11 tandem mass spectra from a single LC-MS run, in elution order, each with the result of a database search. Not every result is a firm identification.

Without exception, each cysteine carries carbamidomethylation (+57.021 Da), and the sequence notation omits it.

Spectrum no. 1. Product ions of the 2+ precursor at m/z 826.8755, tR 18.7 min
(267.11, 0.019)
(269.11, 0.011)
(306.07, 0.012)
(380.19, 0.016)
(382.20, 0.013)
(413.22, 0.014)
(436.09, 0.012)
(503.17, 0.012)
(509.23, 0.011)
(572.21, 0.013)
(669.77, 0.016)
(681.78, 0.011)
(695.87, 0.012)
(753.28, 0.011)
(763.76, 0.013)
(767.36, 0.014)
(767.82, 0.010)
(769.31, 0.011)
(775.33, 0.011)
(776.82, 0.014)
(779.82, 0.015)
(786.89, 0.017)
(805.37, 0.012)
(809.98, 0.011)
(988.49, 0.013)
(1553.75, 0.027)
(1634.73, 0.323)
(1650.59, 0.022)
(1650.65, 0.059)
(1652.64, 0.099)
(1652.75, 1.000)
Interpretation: EHIEQQIQTY[Phospho]QR
Confidence: 60%
Close rivals: EHIEQQIQT[Phospho]YQR (30%)
Positional isomers that this scan does not fully resolve.
Observed mass: 1651.736 Da
Annotation (top candidate):
(267.11, 0.019) = b2
(269.11, 0.011) = ?
(306.07, 0.012) = ?
(380.19, 0.016) = b3
(382.20, 0.013) = ?
(413.22, 0.014) = ?
(436.09, 0.012) = ?
(503.17, 0.012) = ?
(509.23, 0.011) = b4
(572.21, 0.013) = ?
(669.77, 0.016) = ?
(681.78, 0.011) = ?
(695.87, 0.012) = ?
(753.28, 0.011) = ?
(763.76, 0.013) = ?
(767.36, 0.014) = ?
(767.82, 0.010) = ?
(769.31, 0.011) = ?
(775.33, 0.011) = y5
(776.82, 0.014) = ?
(779.82, 0.015) = ?
(786.89, 0.017) = ?
(805.37, 0.012) = ?
(809.98, 0.011) = ?
(988.49, 0.013) = b8-H2O
(1553.75, 0.027) = ?
(1634.73, 0.323) = ?
(1650.59, 0.022) = ?
(1650.65, 0.059) = ?
(1652.64, 0.099) = ?
(1652.75, 1.000) = precursor

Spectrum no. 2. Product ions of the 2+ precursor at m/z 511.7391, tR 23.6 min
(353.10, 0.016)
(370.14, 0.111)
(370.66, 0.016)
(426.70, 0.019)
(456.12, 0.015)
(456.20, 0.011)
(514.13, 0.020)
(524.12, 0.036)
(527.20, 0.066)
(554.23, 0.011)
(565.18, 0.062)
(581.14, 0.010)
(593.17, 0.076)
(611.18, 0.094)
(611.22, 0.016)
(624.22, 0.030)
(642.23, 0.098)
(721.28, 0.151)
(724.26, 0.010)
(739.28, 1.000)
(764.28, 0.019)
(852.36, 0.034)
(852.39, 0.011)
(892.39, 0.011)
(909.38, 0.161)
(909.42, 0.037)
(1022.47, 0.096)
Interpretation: LGLPDY[Phospho]HK
Confidence: 99%
Close rivals: nothing close
Modifications: phosphorylation on Y6 | Bond coverage: 5 of 7 | Observed mass: 1021.464 Da
Annotation:
(353.10, 0.016) = ?
(370.14, 0.111) = y5 2+
(370.66, 0.016) = ?
(426.70, 0.019) = ?
(456.12, 0.015) = int. PDY[Phospho]
(456.20, 0.011) = ?
(514.13, 0.020) = ?
(524.12, 0.036) = ?
(527.20, 0.066) = y3
(554.23, 0.011) = ?
(565.18, 0.062) = ?
(581.14, 0.010) = ?
(593.17, 0.076) = int. PDY[Phospho]H
(611.18, 0.094) = ?
(611.22, 0.016) = ?
(624.22, 0.030) = y4-H2O
(642.23, 0.098) = y4
(721.28, 0.151) = y5-H2O
(724.26, 0.010) = ?
(739.28, 1.000) = y5
(764.28, 0.019) = ?
(852.36, 0.034) = y6
(852.39, 0.011) = ?
(892.39, 0.011) = ?
(909.38, 0.161) = y7
(909.42, 0.037) = ?
(1022.47, 0.096) = precursor

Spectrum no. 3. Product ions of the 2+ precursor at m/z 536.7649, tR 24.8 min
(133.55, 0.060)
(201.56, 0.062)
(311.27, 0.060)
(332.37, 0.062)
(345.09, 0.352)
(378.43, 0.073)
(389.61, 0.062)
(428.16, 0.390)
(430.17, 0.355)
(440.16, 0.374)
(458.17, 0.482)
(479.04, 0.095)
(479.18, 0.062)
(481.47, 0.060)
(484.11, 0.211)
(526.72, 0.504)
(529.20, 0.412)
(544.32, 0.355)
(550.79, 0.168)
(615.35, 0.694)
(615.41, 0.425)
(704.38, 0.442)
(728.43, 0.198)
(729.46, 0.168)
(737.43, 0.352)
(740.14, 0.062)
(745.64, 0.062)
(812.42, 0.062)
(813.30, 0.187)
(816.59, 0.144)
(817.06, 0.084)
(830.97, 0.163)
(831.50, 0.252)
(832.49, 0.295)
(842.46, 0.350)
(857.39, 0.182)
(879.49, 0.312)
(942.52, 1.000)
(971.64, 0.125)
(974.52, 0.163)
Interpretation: TY[Phospho]LAGQIAR
Confidence: 90%
Close rivals: nothing close
Modifications: phosphorylation on Y2 | Bond coverage: 3 of 8 | Observed mass: 1071.515 Da
Annotation:
(133.55, 0.060) = ?
(201.56, 0.062) = ?
(311.27, 0.060) = ?
(332.37, 0.062) = ?
(345.09, 0.352) = b2
(378.43, 0.073) = ?
(389.61, 0.062) = ?
(428.16, 0.390) = ?
(430.17, 0.355) = a3
(440.16, 0.374) = b3-H2O
(458.17, 0.482) = b3
(479.04, 0.095) = ?
(479.18, 0.062) = ?
(481.47, 0.060) = ?
(484.11, 0.211) = ?
(526.72, 0.504) = ?
(529.20, 0.412) = b4
(544.32, 0.355) = y5
(550.79, 0.168) = ?
(615.35, 0.694) = y6
(615.41, 0.425) = ?
(704.38, 0.442) = ?
(728.43, 0.198) = y7
(729.46, 0.168) = ?
(737.43, 0.352) = ?
(740.14, 0.062) = ?
(745.64, 0.062) = ?
(812.42, 0.062) = ?
(813.30, 0.187) = ?
(816.59, 0.144) = ?
(817.06, 0.084) = ?
(830.97, 0.163) = ?
(831.50, 0.252) = ?
(832.49, 0.295) = ?
(842.46, 0.350) = ?
(857.39, 0.182) = ?
(879.49, 0.312) = ?
(942.52, 1.000) = ?
(971.64, 0.125) = ?
(974.52, 0.163) = ?

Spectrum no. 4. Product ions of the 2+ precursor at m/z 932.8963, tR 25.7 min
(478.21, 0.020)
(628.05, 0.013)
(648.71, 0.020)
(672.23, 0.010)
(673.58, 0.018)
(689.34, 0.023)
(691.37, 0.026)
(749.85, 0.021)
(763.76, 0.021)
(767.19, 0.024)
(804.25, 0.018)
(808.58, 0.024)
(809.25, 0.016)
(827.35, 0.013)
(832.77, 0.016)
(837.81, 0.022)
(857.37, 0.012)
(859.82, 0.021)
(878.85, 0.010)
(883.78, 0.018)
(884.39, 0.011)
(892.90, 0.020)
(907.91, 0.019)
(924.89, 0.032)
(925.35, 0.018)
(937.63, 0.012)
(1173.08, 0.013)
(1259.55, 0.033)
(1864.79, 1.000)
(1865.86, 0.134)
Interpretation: [Gln->pyro-Glu]-QASHAQLGDAY[Phospho]DQEIR
Confidence: 55%
Close rivals: something else (45%)
Observed mass: 1863.778 Da
Annotation:
(478.21, 0.020) = b5
(628.05, 0.013) = ?
(648.71, 0.020) = ?
(672.23, 0.010) = ?
(673.58, 0.018) = ?
(689.34, 0.023) = ?
(691.37, 0.026) = ?
(749.85, 0.021) = ?
(763.76, 0.021) = ?
(767.19, 0.024) = ?
(804.25, 0.018) = ?
(808.58, 0.024) = ?
(809.25, 0.016) = ?
(827.35, 0.013) = ?
(832.77, 0.016) = ?
(837.81, 0.022) = ?
(857.37, 0.012) = ?
(859.82, 0.021) = ?
(878.85, 0.010) = ?
(883.78, 0.018) = ?
(884.39, 0.011) = ?
(892.90, 0.020) = ?
(907.91, 0.019) = ?
(924.89, 0.032) = ?
(925.35, 0.018) = ?
(937.63, 0.012) = ?
(1173.08, 0.013) = ?
(1259.55, 0.033) = y10
(1864.79, 1.000) = precursor
(1865.86, 0.134) = ?

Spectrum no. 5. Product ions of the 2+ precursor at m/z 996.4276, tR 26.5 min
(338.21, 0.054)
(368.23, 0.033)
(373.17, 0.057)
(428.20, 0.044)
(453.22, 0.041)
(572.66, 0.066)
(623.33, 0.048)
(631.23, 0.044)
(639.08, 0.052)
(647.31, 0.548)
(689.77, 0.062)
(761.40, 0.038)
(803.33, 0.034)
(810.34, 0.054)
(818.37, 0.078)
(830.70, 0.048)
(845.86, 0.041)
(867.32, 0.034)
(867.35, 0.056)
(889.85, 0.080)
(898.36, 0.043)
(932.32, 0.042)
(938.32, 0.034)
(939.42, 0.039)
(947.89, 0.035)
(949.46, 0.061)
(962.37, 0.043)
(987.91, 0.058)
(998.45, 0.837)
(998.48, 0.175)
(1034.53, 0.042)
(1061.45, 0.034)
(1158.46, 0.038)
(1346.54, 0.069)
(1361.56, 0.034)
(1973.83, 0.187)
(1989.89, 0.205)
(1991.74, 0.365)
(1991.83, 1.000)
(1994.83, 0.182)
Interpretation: VDSAATSGY[Phospho]EIGNPPDYR
Confidence: 35%
Close rivals: VDSAAT[Phospho]SGYEIGNPPDYR (25%); VDSAATS[Phospho]GYEIGNPPDYR (25%)
Positional isomers that this scan does not fully resolve.
Observed mass: 1990.841 Da
Annotation (top candidate):
(338.21, 0.054) = ?
(368.23, 0.033) = ?
(373.17, 0.057) = b4
(428.20, 0.044) = ?
(453.22, 0.041) = y3
(572.66, 0.066) = ?
(623.33, 0.048) = ?
(631.23, 0.044) = ?
(639.08, 0.052) = ?
(647.31, 0.548) = y5
(689.77, 0.062) = ?
(761.40, 0.038) = ?
(803.33, 0.034) = ?
(810.34, 0.054) = y14 2+
(818.37, 0.078) = y7
(830.70, 0.048) = ?
(845.86, 0.041) = y15 2+
(867.32, 0.034) = ?
(867.35, 0.056) = ?
(889.85, 0.080) = ?
(898.36, 0.043) = ?
(932.32, 0.042) = ?
(938.32, 0.034) = ?
(939.42, 0.039) = ?
(947.89, 0.035) = ?
(949.46, 0.061) = ?
(962.37, 0.043) = ?
(987.91, 0.058) = precursor-NH3 2+
(998.45, 0.837) = ?
(998.48, 0.175) = ?
(1034.53, 0.042) = ?
(1061.45, 0.034) = ?
(1158.46, 0.038) = ?
(1346.54, 0.069) = ?
(1361.56, 0.034) = ?
(1973.83, 0.187) = ?
(1989.89, 0.205) = ?
(1991.74, 0.365) = ?
(1991.83, 1.000) = precursor
(1994.83, 0.182) = ?

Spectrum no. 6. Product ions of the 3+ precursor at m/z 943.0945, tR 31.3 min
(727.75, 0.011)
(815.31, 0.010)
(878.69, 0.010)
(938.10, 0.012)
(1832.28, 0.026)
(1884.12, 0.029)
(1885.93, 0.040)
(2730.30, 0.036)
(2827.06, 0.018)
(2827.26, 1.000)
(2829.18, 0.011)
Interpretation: NKQDDDLNCEPLSPHNIT[Phospho]PEPVSK
Confidence: 25%
Close rivals: NKQDDDLNCEPLS[Phospho]PHNITPEPVSK (20%); NKQDDDLNCEPLSPHNITPEPVS[Phospho]K (15%); something else (40%)
Positional isomers that this scan does not fully resolve.
Observed mass: 2826.262 Da
Annotation (top candidate):
(727.75, 0.011) = ?
(815.31, 0.010) = ?
(878.69, 0.010) = ?
(938.10, 0.012) = ?
(1832.28, 0.026) = ?
(1884.12, 0.029) = ?
(1885.93, 0.040) = ?
(2730.30, 0.036) = ?
(2827.06, 0.018) = ?
(2827.26, 1.000) = precursor
(2829.18, 0.011) = ?

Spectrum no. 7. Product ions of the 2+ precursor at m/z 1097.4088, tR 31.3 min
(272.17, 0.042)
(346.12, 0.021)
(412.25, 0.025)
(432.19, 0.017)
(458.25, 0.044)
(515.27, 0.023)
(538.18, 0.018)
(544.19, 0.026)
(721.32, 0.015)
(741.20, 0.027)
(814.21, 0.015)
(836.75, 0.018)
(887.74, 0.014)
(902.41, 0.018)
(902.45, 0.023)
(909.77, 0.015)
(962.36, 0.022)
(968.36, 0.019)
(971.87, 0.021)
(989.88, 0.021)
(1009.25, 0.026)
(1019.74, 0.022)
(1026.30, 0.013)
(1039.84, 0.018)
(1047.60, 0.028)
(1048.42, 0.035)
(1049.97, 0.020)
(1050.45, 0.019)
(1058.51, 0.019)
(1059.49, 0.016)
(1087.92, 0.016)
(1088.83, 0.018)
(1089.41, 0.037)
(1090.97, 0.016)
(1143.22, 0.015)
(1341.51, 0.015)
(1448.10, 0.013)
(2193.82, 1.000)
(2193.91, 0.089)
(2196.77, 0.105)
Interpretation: ESSEEEY[Phospho]DSGVEEEGWPR
Confidence: 60%
Close rivals: ESSEEEYDS[Phospho]GVEEEGWPR (20%); ESS[Phospho]EEEYDSGVEEEGWPR (5%); something else (15%)
Positional isomers that this scan does not fully resolve.
Observed mass: 2192.803 Da
Annotation (top candidate):
(272.17, 0.042) = y2
(346.12, 0.021) = ?
(412.25, 0.025) = ?
(432.19, 0.017) = ?
(458.25, 0.044) = y3
(515.27, 0.023) = y4
(538.18, 0.018) = ?
(544.19, 0.026) = b5-H2O
(721.32, 0.015) = ?
(741.20, 0.027) = ?
(814.21, 0.015) = ?
(836.75, 0.018) = ?
(887.74, 0.014) = ?
(902.41, 0.018) = y7
(902.45, 0.023) = ?
(909.77, 0.015) = ?
(962.36, 0.022) = ?
(968.36, 0.019) = ?
(971.87, 0.021) = ?
(989.88, 0.021) = ?
(1009.25, 0.026) = ?
(1019.74, 0.022) = ?
(1026.30, 0.013) = ?
(1039.84, 0.018) = ?
(1047.60, 0.028) = ?
(1048.42, 0.035) = precursor-H3PO4 2+
(1049.97, 0.020) = ?
(1050.45, 0.019) = ?
(1058.51, 0.019) = y9
(1059.49, 0.016) = ?
(1087.92, 0.016) = ?
(1088.83, 0.018) = ?
(1089.41, 0.037) = ?
(1090.97, 0.016) = ?
(1143.22, 0.015) = ?
(1341.51, 0.015) = ?
(1448.10, 0.013) = ?
(2193.82, 1.000) = precursor
(2193.91, 0.089) = ?
(2196.77, 0.105) = ?

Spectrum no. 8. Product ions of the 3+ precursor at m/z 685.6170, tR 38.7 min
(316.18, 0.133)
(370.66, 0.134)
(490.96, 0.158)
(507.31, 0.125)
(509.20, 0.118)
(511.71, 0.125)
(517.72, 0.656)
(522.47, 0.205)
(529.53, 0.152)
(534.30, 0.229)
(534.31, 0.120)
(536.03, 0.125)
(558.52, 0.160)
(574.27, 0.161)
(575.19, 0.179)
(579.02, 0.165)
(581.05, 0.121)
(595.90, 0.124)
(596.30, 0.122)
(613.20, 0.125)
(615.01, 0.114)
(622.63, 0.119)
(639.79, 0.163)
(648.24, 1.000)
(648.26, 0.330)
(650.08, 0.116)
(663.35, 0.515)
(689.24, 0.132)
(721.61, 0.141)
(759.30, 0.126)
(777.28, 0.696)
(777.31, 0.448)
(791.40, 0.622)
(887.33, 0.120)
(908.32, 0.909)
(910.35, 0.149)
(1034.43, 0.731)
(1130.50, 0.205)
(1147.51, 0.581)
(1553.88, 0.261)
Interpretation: HPVSLEQY[Phospho]LMEGSY[Phospho]NK
Confidence: 85%
Close rivals: something else (15%)
Modifications: phosphorylation on Y8 and phosphorylation on Y14 | Bond coverage: 7 of 15 | Observed mass: 2053.829 Da
Annotation:
(316.18, 0.133) = b3-H2O
(370.66, 0.134) = ?
(490.96, 0.158) = ?
(507.31, 0.125) = ?
(509.20, 0.118) = b8-NH3 2+
(511.71, 0.125) = ?
(517.72, 0.656) = b8 2+
(522.47, 0.205) = ?
(529.53, 0.152) = ?
(534.30, 0.229) = b5
(534.31, 0.120) = ?
(536.03, 0.125) = ?
(558.52, 0.160) = ?
(574.27, 0.161) = b9 2+
(575.19, 0.179) = ?
(579.02, 0.165) = ?
(581.05, 0.121) = ?
(595.90, 0.124) = ?
(596.30, 0.122) = ?
(613.20, 0.125) = ?
(615.01, 0.114) = ?
(622.63, 0.119) = ?
(639.79, 0.163) = b10 2+
(648.24, 1.000) = y5
(648.26, 0.330) = ?
(650.08, 0.116) = ?
(663.35, 0.515) = b6
(689.24, 0.132) = ?
(721.61, 0.141) = ?
(759.30, 0.126) = ?
(777.28, 0.696) = y6
(777.31, 0.448) = ?
(791.40, 0.622) = b7
(887.33, 0.120) = ?
(908.32, 0.909) = y7
(910.35, 0.149) = ?
(1034.43, 0.731) = b8
(1130.50, 0.205) = b9-NH3
(1147.51, 0.581) = b9
(1553.88, 0.261) = ?

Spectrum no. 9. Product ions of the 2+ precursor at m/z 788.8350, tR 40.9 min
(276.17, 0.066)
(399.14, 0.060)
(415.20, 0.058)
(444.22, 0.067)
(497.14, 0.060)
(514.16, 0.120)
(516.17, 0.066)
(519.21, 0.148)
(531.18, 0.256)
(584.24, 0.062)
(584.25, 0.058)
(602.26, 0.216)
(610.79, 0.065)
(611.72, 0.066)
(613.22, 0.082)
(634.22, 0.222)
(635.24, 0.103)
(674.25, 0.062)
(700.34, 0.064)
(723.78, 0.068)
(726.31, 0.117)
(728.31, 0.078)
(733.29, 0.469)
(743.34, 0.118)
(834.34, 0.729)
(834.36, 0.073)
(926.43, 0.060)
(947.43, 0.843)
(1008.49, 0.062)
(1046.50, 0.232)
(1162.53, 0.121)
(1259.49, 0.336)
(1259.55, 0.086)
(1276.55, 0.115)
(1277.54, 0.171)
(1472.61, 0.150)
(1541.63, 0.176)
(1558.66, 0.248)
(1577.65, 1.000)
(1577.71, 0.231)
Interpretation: NWDDVLTVDY[Phospho]TR
Confidence: 99%
Close rivals: nothing close
Modifications: phosphorylation on Y10 | Bond coverage: 7 of 11 | Observed mass: 1575.655 Da
Annotation:
(276.17, 0.066) = y2
(399.14, 0.060) = ?
(415.20, 0.058) = ?
(444.22, 0.067) = ?
(497.14, 0.060) = ?
(514.16, 0.120) = b4-NH3
(516.17, 0.066) = ?
(519.21, 0.148) = ?
(531.18, 0.256) = b4
(584.24, 0.062) = ?
(584.25, 0.058) = ?
(602.26, 0.216) = ?
(610.79, 0.065) = ?
(611.72, 0.066) = ?
(613.22, 0.082) = b5-NH3
(634.22, 0.222) = y4
(635.24, 0.103) = ?
(674.25, 0.062) = ?
(700.34, 0.064) = ?
(723.78, 0.068) = ?
(726.31, 0.117) = b6-NH3
(728.31, 0.078) = ?
(733.29, 0.469) = y5
(743.34, 0.118) = b6
(834.34, 0.729) = y6
(834.36, 0.073) = ?
(926.43, 0.060) = b8-NH3
(947.43, 0.843) = y7
(1008.49, 0.062) = ?
(1046.50, 0.232) = y8
(1162.53, 0.121) = ?
(1259.49, 0.336) = ?
(1259.55, 0.086) = ?
(1276.55, 0.115) = y10
(1277.54, 0.171) = ?
(1472.61, 0.150) = ?
(1541.63, 0.176) = ?
(1558.66, 0.248) = ?
(1577.65, 1.000) = ?
(1577.71, 0.231) = ?

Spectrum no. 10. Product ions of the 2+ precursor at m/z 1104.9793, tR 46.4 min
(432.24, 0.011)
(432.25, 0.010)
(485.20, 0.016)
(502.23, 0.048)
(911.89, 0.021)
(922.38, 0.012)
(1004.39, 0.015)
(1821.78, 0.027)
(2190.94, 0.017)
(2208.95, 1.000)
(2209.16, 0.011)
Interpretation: SGSGVNPYCGLIEEAY[Phospho]GLDK
Confidence: 90%
Close rivals: nothing close
Modifications: phosphorylation on Y16 | Bond coverage: 5 of 19 | Observed mass: 2207.944 Da
Annotation:
(432.24, 0.011) = ?
(432.25, 0.010) = y4
(485.20, 0.016) = b6-NH3
(502.23, 0.048) = b6
(911.89, 0.021) = ?
(922.38, 0.012) = b9
(1004.39, 0.015) = y8
(1821.78, 0.027) = y15
(2190.94, 0.017) = ?
(2208.95, 1.000) = precursor
(2209.16, 0.011) = ?

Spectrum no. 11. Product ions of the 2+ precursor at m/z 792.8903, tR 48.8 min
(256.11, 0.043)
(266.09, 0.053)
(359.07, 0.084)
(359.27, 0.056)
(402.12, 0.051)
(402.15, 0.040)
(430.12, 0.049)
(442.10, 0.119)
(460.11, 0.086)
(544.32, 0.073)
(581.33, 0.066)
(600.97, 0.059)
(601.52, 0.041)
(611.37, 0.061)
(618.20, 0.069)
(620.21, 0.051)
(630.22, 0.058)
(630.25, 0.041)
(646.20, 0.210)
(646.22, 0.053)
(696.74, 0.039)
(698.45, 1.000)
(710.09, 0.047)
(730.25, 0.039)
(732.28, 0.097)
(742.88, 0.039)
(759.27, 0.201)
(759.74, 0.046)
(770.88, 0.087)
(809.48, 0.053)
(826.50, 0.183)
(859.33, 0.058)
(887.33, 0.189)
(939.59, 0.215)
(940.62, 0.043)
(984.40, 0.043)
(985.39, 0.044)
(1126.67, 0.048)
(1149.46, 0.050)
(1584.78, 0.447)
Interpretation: TDY[Phospho]WLQPEIIVK
Confidence: 99%
Close rivals: nothing close
Modifications: phosphorylation on Y3 | Bond coverage: 6 of 11 | Observed mass: 1583.766 Da
Annotation:
(256.11, 0.043) = ?
(266.09, 0.053) = ?
(359.07, 0.084) = ?
(359.27, 0.056) = y3
(402.12, 0.051) = int. Y[Phospho]W-CO
(402.15, 0.040) = ?
(430.12, 0.049) = int. Y[Phospho]W
(442.10, 0.119) = b3-H2O
(460.11, 0.086) = b3
(544.32, 0.073) = ?
(581.33, 0.066) = ?
(600.97, 0.059) = ?
(601.52, 0.041) = ?
(611.37, 0.061) = ?
(618.20, 0.069) = a4
(620.21, 0.051) = ?
(630.22, 0.058) = ?
(630.25, 0.041) = ?
(646.20, 0.210) = b4
(646.22, 0.053) = ?
(696.74, 0.039) = ?
(698.45, 1.000) = y6
(710.09, 0.047) = ?
(730.25, 0.039) = ?
(732.28, 0.097) = ?
(742.88, 0.039) = ?
(759.27, 0.201) = b5
(759.74, 0.046) = ?
(770.88, 0.087) = ?
(809.48, 0.053) = y7-NH3
(826.50, 0.183) = y7
(859.33, 0.058) = ?
(887.33, 0.189) = b6
(939.59, 0.215) = y8
(940.62, 0.043) = ?
(984.40, 0.043) = b7
(985.39, 0.044) = ?
(1126.67, 0.048) = ?
(1149.46, 0.050) = ?
(1584.78, 0.447) = precursor

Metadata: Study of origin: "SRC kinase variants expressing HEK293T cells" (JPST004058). The sample material stems from Homo sapiens. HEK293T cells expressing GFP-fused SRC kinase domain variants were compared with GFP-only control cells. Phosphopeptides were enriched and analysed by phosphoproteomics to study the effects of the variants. Recorded for this sample: strain: HEK293T; material: cell lysate; extract: TiO2 phosphopeptide enrichment. Proteins were cut into peptides with trypsin.